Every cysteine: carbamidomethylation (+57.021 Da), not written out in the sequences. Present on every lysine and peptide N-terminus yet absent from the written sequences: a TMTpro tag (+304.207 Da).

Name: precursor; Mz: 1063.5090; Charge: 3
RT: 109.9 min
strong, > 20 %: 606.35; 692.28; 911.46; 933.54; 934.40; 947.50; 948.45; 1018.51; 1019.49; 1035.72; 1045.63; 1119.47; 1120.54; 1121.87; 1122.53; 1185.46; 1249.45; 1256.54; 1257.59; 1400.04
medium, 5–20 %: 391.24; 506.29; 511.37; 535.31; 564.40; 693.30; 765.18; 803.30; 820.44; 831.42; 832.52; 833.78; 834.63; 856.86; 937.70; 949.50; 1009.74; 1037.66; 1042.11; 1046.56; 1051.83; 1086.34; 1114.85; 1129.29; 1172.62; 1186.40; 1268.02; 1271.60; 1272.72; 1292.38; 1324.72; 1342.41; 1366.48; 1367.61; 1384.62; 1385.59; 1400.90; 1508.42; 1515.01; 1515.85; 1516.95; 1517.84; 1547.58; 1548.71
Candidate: TEAPEDAPGVQELYQHWLQGEDSER
Assignment confidence: 99%
Other possibilities: none
Theoretical neutral mass: 3187.5019 Da
Mass error: +1.0 ppm
Bonds covered: 17 of 24
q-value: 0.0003
Protein: Cytosolic iron-sulfur assembly component 3 (Ciao3, Q5BK18)
Residues: 429-453
Observed mass: 3187.505 Da
Fragment matches:
* 391.24 = y3
* 506.29 = y4
* 535.31 = b2
* 606.35 = b3
* 692.28 = y6
* 693.30 = y6 iso1
* 765.18 = b12^2+
* 803.30 = y7-NH3
* 820.44 = y7
* 933.54 = y8
* 934.40 = y8 iso1
* 947.50 = b6
* 948.45 = b6 iso1
* 1018.51 = b7
* 1019.49 = b7 iso1
* 1035.72 = b16^2+
* 1037.66 = y17^2+
* 1086.34 = y18^2+
* 1119.47 = y9
* 1120.54 = y9 iso1
* 1121.87 = y19^2+
* 1172.62 = b9
* 1185.46 = b18^2+
* 1249.45 = b19^2+
* 1256.54 = y10
* 1271.60 = b10
* 1272.72 = b10 iso1
* 1292.38 = y22^2+
* 1342.41 = b21^2+
* 1367.61 = y11-NH3
* 1384.62 = y11
* 1385.59 = y11 iso1
* 1400.04 = b22^2+
* 1547.58 = y12
* 1548.71 = y12 iso1

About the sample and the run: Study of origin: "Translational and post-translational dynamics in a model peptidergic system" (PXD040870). The sample material stems from Rattus norvegicus. Recorded for this sample: strain: Sprague Dawley; material: supraoptic nucleus (neuronal cell bodies); group: treatments mixed within TMT plex: control and 48 h water deprivation; fraction: 13. Protein cleavage by trypsin. Data were collected with CID fragmentation on Orbitrap Fusion Lumos. Expect fragment mass errors of up to 0.5 m/z.